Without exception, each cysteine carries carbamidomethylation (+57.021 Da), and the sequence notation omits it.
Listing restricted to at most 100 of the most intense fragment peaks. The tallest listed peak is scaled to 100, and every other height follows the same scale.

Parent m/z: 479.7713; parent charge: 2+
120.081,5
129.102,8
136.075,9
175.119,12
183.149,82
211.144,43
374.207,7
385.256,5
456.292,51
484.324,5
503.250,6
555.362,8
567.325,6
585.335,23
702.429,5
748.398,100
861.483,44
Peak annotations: 175.12 is y1 | 456.29 is y4 | 585.34 is y5 | 748.40 is y6 | 861.48 is y7 | 211.14 is b2 | 374.21 is b3 | 503.25 is b4 | 567.33 is y5-18 | 183.15 is a2 | 136.08 is imm(Y)
Match: PIYEPIAR
Confidence: high, 99%
Mods: none | Chemical formula: C45H71N11O12 | Theoretical neutral mass: 957.5284 Da | Share of listed intensity explained: 91% | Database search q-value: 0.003 | Observed mass: 957.528 Da | Stretches of unproven order: P5-A7

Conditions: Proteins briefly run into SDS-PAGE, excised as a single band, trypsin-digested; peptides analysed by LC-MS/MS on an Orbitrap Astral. Conditions of this sample: material: biological traces on historical clothing; extract: SDS-PAGE single band, trypsin digest. The protease used was trypsin. Spectrometer: Orbitrap Astral.